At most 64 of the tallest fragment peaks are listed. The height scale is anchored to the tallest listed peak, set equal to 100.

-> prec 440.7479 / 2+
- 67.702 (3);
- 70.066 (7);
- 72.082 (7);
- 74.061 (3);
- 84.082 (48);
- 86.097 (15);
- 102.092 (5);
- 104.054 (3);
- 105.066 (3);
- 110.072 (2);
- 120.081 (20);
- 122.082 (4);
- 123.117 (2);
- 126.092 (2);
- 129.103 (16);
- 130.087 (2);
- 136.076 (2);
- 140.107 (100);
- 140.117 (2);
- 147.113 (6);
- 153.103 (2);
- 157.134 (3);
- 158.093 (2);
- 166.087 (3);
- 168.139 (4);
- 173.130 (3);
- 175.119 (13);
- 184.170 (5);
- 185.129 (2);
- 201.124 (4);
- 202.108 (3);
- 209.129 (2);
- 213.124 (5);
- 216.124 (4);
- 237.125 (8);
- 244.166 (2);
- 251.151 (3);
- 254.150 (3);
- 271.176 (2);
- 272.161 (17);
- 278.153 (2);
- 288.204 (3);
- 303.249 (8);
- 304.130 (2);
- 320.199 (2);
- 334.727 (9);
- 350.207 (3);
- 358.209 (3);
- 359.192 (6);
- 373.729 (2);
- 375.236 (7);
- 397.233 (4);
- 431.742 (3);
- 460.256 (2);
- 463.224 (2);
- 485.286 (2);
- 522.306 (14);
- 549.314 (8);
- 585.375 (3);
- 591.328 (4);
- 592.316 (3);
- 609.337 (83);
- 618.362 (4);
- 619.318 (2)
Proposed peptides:
1. SK[Propionyl]SFSLR [strong]
Mods: propionylation on K2
Explained intensity: 39%
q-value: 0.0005
From protein: LIM domain-containing protein 2 (LIMD2, Q9BT23)
Location: 27-33
Species: Homo sapiens
Neutral mass: 879.481 Da
What each peak is:
175.12: y1
288.20: y2
375.24: y3
522.31: y4
609.34: y5
397.23: y6++
272.16: b2
359.19: b3
158.09: y1-NH3
271.18: y2-NH3
358.21: y3-NH3
591.33: y5-H2O
592.32: y5-NH3
254.15: b2-H2O
244.17: a2
431.74: precursor-H2O++
86.10: imm(L/I)
120.08: imm(F)

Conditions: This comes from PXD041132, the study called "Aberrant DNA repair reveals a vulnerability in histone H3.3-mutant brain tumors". Sample from Homo sapiens. Sample conditions: strain: U2OS; material: cells (histone gel bands from total extract). Proteins were cut into peptides with trypsin. These are HCD spectra acquired on Q Exactive HF.